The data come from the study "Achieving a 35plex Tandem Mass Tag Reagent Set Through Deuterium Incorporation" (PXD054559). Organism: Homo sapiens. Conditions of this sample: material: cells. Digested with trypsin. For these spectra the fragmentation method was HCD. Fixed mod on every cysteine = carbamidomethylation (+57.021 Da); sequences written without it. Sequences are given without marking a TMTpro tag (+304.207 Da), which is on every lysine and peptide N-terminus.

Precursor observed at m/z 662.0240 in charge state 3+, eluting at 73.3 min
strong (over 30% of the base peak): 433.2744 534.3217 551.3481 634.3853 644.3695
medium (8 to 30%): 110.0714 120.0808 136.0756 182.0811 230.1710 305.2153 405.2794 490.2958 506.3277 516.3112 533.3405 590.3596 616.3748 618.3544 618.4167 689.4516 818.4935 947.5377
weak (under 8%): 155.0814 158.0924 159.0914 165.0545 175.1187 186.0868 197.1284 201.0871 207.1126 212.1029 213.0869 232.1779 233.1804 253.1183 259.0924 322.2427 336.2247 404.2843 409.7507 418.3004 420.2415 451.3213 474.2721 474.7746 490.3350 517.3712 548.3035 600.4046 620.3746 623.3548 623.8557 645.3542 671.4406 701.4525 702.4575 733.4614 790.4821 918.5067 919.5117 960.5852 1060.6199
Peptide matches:
#1 VLTAEELNAAQTSVAY, probability 90%
Calculated monoisotopic mass: 1983.0485 Da
Explained intensity: 15%
Bond coverage: 9 of 15
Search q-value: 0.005
Protein match: Arginine--tRNA ligase, cytoplasmic (RARS1, P54136)
Precursor neutral mass: 1983.050 Da
Cleavage: one end was not made by the enzyme
Peak annotations: 136.0756 [imm. Y], 182.0811 [y1], 253.1183 [y2], 305.2153 [intact tag], 404.2843 [b1], 517.3712 [b2], 600.4046 [b3-18], 618.4167 [b3], 671.4406 [b4-18], 689.4516 [b4], 818.4935 [b5], 947.5377 [b6], 1060.6199 [b7]